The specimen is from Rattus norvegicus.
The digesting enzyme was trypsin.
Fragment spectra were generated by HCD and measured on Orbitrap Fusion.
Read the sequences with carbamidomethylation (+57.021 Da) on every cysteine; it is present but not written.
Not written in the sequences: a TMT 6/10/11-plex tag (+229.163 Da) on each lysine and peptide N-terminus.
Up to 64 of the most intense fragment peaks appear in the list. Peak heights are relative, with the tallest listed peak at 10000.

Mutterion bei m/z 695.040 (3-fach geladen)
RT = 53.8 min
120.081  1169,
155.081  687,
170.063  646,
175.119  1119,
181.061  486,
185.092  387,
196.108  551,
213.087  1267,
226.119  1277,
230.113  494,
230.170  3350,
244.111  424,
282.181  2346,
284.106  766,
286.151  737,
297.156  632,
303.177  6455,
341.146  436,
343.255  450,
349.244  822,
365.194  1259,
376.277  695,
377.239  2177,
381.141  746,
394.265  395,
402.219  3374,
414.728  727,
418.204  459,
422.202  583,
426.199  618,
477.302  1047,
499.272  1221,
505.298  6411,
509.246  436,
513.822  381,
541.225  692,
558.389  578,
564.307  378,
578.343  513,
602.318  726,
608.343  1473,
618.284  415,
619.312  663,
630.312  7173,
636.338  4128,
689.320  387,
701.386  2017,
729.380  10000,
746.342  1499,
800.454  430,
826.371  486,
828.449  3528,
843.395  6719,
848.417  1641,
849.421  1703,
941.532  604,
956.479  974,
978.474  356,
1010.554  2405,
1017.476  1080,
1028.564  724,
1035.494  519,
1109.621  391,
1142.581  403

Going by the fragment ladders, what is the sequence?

Precursor neutral mass is 2082.098 Da (m/z 695.040, charge state 3+).

The y series is read from the C-terminus and starts from water plus a proton (19.018):
y1 175.119: +156.101 = R
y2 303.177: +128.058 = Q
y3 418.204: +115.027 = D
y5 618.284: +200.080 = possibly A + E
y6 689.320: +71.036 = A
y7 746.342: +57.022 = G
y8 843.395: +97.053 = P
y9 956.479: +113.084 = L/I
y11 1142.581: +186.102 = possibly S + V
The gap from the last y ion to the whole peptide (MH+) is 940.52, which corresponds to an open gap

b fragments, read from the N-terminus, starting with one proton (1.007):
b2 402.219: +401.212 = possibly D + G, after taking off the terminal +229.16
b3 499.272: +97.053 = P
b4 630.312: +131.040 = M
b5 729.380: +99.068 = V
b6 828.449: +99.069 = V
b7 941.532: +113.083 = L/I
b8 1028.564: +87.032 = S

Joining the ladders at b 1028.564 and y 956.479: 99.07 = V

Reading, N- to C-terminus: [401.212]PMVVLSVLPGA[200.080]DQR (unresolved stretches are given as masses). L is written for L/I.

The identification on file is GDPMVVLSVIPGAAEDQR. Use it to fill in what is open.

401.212 = [TMT6plex]-GD (calculated 401.211)
200.080 = AE (calculated 200.080)
Its calculated mass is 2082.098 Da, and the precursor gives 2082.098.

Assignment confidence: 99%
Ion assignments: 729.38 = b5 | 630.31 = b4 | 843.40 = y8 | 303.18 = y2 | 828.45 = b6 | 402.22 = b2 | 230.17 = whole tag | 1010.55 = b8-18 | 701.39 = a5 | 746.34 = y7 | 226.12 = internal-PGA | 213.09 = internal-DP | 499.27 = b3 | 175.12 = y1 | 956.48 = y9 | 286.15 = y2-17 | 602.32 = a4 | 1028.56 = b8 | 541.23 = internal-PGAAED | 155.08 = internal-PG | 297.16 = internal-PGAA | 426.20 = internal-PGAAE | 941.53 = b7 | 422.20 = y8^2 | 826.37 = y8-17 | 418.20 = y3 | 800.45 = a6 | 618.28 = y5 | 1142.58 = y11 | 1109.62 = b9-18 | 185.09 = internal-DP-28 | 689.32 = y6